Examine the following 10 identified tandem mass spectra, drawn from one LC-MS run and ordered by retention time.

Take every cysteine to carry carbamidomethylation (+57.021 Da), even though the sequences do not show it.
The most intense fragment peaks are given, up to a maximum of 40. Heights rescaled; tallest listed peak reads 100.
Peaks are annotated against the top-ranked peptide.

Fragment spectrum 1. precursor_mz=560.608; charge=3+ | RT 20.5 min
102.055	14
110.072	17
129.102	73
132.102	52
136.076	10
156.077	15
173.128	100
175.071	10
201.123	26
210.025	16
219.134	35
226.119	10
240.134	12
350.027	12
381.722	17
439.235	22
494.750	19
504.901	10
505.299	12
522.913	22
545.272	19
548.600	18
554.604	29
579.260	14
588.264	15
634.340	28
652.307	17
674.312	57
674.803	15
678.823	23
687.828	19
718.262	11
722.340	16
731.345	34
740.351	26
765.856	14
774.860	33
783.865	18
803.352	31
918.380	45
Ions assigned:
y1	132.102
y2	219.134
y5	505.299
y6	634.340
y7^2+	381.722
y8^2+	439.235
y13^2+	740.351
b2	201.123
b6	674.312
b7	803.352
b8	918.380
b10^2+	588.264
b11^2+	652.307
b12^2+	687.828
b13^2+	731.345
b14^2+	774.860
y9-H2O^2+	494.750
b10-H2O^2+	579.260
b12-H2O^2+	678.823
b13-H2O^2+	722.340
b14-H2O^2+	765.856
a2	173.128
precursor-H2O^3+	554.604
int(SS)	175.071
imm E	102.055
Matches:
#1 SLDRSDEDKEKASSL (99%)
Intensity explained: 72%; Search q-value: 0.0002; Stretches of unproven order: S1-L2, D3-D6

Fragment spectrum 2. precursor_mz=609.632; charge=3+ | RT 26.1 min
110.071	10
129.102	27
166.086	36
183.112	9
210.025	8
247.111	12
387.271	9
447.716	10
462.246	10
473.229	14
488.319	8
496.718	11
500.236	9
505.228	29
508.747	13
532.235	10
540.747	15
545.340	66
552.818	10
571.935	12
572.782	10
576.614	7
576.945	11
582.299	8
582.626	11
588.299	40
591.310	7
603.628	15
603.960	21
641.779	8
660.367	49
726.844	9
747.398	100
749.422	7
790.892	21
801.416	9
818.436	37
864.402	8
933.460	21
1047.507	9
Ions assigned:
y3	387.271
y4	488.319
y5	545.340
y6	660.367
y7	747.398
y8	818.436
y9	933.460
y10	1047.507
y11^2+	572.782
y14^2+	726.844
y15^2+	790.892
y16^2+	864.402
b2	247.111
b8^2+	447.716
b9^2+	505.228
b10^2+	540.747
b12^2+	641.779
y8-NH3	801.416
b2-CH4SO	183.112
b9-NH3^2+	496.718
b10-NH3^2+	532.235
precursor-CH4SO^3+	588.299
precursor-H2O^3+	603.628
precursor-NH3^3+	603.960
imm H	110.071
Matches:
#1 VM[+15.9949]KHNGPNDASDGTVRL (99%)
Intensity explained: 74%; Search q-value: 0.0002; Stretches of unproven order: H4-G6, V15-L17

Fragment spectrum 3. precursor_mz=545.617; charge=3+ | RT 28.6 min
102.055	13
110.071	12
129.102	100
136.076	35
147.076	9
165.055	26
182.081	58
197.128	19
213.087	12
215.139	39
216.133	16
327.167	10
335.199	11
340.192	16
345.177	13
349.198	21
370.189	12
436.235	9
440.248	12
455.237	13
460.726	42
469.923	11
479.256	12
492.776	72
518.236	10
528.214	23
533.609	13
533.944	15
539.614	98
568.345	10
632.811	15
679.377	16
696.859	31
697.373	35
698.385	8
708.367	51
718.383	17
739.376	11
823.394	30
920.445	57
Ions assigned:
y1	182.081
y6	708.367
y7	823.394
y8	920.445
y8^2+	460.726
y11^2+	632.811
y12^2+	696.859
b4-H2O	440.248
b5-H2O	568.345
b6-H2O^2+	349.198
b8-H2O^2+	455.237
b13-H2O^2+	718.383
a1	102.055
a2	215.139
precursor-H2O^3+	539.614
int(PD)	213.087
int(KS)	216.133
int(SKE-H2O)	327.167
int(SKE)	345.177
imm Y	136.076
Matches:
#1 ELKSKEPDGDRVVY (90%)
Intensity explained: 57%; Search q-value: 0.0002; Stretches of unproven order: E1-L2, S4-E6, G9-V13

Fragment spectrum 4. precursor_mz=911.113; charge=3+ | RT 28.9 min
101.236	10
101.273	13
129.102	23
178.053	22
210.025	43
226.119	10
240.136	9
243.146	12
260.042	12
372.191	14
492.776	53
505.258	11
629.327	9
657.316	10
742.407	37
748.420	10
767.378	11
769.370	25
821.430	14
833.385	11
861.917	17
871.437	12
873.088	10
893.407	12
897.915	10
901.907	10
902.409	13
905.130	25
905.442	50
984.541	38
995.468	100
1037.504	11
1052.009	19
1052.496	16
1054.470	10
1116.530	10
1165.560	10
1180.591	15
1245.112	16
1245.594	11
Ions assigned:
y4	505.258
y7	821.430
y9	1037.504
y10	1165.560
y18^2+	995.468
y19^2+	1052.009
y20^2+	1116.530
y21^2+	1180.591
y22^2+	1245.112
b2	243.146
b3	372.191
b5	629.327
b6	742.407
b2-NH3	226.119
precursor-H2O^3+	905.130
precursor-NH3^3+	905.442
Matches:
#1 NKEKEIPVEGGQEQQTDSTKGRCL (90%)
Intensity explained: 47%; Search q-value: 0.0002; Stretches of unproven order: N1-K2, P7-Q14, T16-D17, S18-K20, G21-L24

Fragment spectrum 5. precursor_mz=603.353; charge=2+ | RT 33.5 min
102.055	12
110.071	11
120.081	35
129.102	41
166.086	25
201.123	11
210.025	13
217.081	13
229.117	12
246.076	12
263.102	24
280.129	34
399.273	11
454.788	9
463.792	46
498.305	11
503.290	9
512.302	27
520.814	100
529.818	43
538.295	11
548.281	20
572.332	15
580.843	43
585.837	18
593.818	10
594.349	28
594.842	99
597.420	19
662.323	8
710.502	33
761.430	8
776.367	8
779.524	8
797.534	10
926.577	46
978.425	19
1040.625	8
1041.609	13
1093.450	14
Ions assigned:
y1	166.086
y2	280.129
b5	597.420
b6	710.502
b7	797.534
b7^2+	399.273
b8	926.577
b8^2+	463.792
b9	1040.625
b9^2+	520.814
y2-NH3	263.102
b7-H2O	779.524
b8-H2O^2+	454.788
b9-NH3^2+	512.302
precursor-H2O^2+	594.349
precursor-NH3^2+	594.842
int(LS)	201.123
int(SE)	217.081
imm E	102.055
imm F	120.081
Matches:
#1 KARKILSENF (99%)
Intensity explained: 64%; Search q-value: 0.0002; Stretches of unproven order: K1-I5

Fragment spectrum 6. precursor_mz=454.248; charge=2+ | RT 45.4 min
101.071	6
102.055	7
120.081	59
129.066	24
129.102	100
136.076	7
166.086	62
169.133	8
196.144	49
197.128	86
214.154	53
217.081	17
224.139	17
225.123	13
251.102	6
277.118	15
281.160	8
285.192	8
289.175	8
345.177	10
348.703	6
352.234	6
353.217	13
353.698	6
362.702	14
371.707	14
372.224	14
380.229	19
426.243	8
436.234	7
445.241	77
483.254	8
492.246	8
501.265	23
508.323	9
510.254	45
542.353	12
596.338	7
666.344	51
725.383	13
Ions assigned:
y1	166.086
y4	510.254
y6	666.344
b7^2+	371.707
y2-H2O	277.118
y4-H2O	492.246
b2-H2O	224.139
b2-NH3	225.123
b3-H2O	281.160
b4-H2O	380.229
b5-H2O	508.323
b6-NH3	596.338
b7-NH3	725.383
b7-H2O^2+	362.702
a1	101.071
a2	214.154
precursor-H2O^2+	445.241
int(SE)	217.081
int(GVK)	285.192
int(KSE)	345.177
int(GVKS)	372.224
imm E	102.055
imm F	120.081
Matches:
#1 QIGVKSEF (90%)
Intensity explained: 59%; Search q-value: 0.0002; Stretches of unproven order: Q1-I2, G3-V4, K5-E7

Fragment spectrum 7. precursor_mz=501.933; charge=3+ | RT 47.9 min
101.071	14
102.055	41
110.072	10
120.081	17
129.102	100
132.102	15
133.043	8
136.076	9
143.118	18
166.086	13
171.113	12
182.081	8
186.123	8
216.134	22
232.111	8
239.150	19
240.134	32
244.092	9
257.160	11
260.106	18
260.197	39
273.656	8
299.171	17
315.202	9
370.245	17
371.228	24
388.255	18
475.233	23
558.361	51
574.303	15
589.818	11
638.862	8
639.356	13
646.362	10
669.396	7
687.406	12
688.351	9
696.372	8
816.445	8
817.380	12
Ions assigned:
y1	132.102
y2	260.197
y3	388.255
y5	558.361
y6	687.406
y7	816.445
b2	216.134
b3	315.202
b4	475.233
b5	574.303
b6	688.351
b7	817.380
y3-H2O	370.245
y3-NH3	371.228
y6-H2O	669.396
int(GIQ)	299.171
imm Q	101.071
imm E	102.055
imm C(cam)	133.043
Matches:
#1 SKVCVNEEGIQKL (99%)
Intensity explained: 51%; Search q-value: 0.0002; Stretches of unproven order: S1-K2, G9-I10

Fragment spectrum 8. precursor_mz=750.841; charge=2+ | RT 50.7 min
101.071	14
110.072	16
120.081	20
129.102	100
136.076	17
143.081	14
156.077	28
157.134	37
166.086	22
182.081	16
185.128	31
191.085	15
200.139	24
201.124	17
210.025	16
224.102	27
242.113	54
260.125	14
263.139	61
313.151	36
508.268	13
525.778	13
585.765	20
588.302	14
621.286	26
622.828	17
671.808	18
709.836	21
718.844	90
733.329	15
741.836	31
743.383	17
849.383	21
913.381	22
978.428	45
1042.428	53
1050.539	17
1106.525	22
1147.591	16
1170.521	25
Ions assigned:
y3	508.268
y6	913.381
y7	1042.428
y8	1170.521
y8^2+	585.765
y9^2+	621.286
y10^2+	671.808
b3	260.125
b6	588.302
y6-CH4SO	849.383
y7-CH4SO	978.428
y8-CH4SO	1106.525
b3-H2O	242.113
b4-H2O	313.151
precursor-CH4SO^2+	718.844
precursor-H2O^2+	741.836
imm F	120.081
Matches:
#1 GTTAKEEM[+15.9949]ERFW (99%)
Intensity explained: 48%; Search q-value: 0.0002; Stretches of unproven order: G1-T2, E7-E9, R10-W12

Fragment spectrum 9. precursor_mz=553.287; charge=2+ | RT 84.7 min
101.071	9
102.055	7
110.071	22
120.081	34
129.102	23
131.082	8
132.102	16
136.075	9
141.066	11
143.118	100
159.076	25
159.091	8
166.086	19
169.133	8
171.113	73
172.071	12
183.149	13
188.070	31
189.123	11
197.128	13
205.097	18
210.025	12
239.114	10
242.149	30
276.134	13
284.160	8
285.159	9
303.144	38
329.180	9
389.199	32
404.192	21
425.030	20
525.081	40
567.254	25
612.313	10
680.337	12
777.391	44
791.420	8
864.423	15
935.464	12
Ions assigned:
y1	166.086
y2	303.144
y3	404.192
y4	567.254
y5	680.337
y6	777.391
y6^2+	389.199
y7	864.423
y8	935.464
b2	171.113
b3	242.149
b4	329.180
a2	143.118
int(AS-CO)	131.082
int(AS-H2O)	141.066
int(AS)	159.076
int(TH)	239.114
int(PIYTH)	612.313
imm H	110.071
imm F	120.081
imm Y	136.075
Matches:
#1 GLASPIYTHF (99%)
Intensity explained: 67%; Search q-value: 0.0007; Stretches of unproven order: G1-L2

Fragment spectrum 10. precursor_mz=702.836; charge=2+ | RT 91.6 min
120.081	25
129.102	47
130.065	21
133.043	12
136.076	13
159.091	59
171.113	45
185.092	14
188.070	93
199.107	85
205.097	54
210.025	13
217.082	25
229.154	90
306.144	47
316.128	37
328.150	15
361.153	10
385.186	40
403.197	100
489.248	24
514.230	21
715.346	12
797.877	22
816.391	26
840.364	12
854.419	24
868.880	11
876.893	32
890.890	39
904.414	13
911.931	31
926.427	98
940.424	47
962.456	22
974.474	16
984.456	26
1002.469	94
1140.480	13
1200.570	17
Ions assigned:
y1	205.097
y2	306.144
y3	403.197
b4	489.248
b6	715.346
b7	816.391
b8	1002.469
b10	1200.570
y3-H2O	385.186
b2-NH3	199.107
b8-H2O	984.456
a8	974.474
int(PET)	328.150
int(SLC)	361.153
int(PETW)	514.230
imm C(cam)	133.043
imm W	159.091
Matches:
#1 KSLCPETWPTW (99%)
Intensity explained: 46%; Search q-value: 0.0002; Stretches of unproven order: K1-C4, P5-E6

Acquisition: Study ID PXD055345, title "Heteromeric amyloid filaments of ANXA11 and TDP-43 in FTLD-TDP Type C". The sample comes from Homo sapiens. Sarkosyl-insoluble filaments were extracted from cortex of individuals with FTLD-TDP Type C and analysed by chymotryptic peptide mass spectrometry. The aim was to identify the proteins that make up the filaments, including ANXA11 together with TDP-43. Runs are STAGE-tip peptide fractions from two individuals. The sample: material: prefrontal cortex, sarkosyl-insoluble filament extract; clinical group: FTLD-TDP type C; extract: sarkosyl-insoluble, chymotrypsin digest; fraction: 1. Digestion of the proteins employed chymotrypsin. The instrument was Q Exactive Plus, and the fragmentation method was HCD.